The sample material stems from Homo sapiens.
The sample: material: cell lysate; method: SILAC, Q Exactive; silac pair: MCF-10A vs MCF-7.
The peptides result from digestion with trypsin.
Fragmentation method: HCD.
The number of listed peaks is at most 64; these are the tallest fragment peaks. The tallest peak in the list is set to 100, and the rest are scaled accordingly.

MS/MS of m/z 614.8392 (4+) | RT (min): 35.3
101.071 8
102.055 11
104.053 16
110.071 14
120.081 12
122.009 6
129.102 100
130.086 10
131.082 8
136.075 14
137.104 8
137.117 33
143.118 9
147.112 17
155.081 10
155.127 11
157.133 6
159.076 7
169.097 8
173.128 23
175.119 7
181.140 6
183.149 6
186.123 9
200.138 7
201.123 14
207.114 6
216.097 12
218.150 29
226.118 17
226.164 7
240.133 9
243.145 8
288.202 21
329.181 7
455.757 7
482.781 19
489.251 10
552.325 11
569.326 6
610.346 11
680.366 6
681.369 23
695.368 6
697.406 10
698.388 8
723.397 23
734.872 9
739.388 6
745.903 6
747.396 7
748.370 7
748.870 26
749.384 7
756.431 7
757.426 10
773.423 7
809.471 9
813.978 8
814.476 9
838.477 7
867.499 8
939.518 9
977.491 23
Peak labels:
147.112: y1 +K
218.150: y2 +A
680.366: y6
977.491: y9 +PAE
489.251: y9²⁺
695.368: y13²⁺
773.423: y15²⁺ +GV
552.325: b6
681.369: b7 +E
809.471: b8 +K
455.757: b9²⁺ +T
569.326: b12²⁺ +GVA
129.102: y1-H2O
130.086: y1-NH3
200.138: y2-H2O
201.123: y2-NH3
610.346: b13-NH3²⁺
329.181: int. TGVA
102.055: imm. E
120.081: imm. F
Proposed peptide: ARGPGLEKTGVAVNKPAEFTVDAK via the M+1 peak, fairly confident, 90%
Mods: none
Formula: C108H179N31O34
Monoisotopic mass: 2454.3231 Da
Matched intensity: 41%
Bond coverage: 10 of 23
Protein: Filamin-A (FLNA, P21333)
Residues: 677-700
Observed mass: 2455.328 Da (M+1 peak)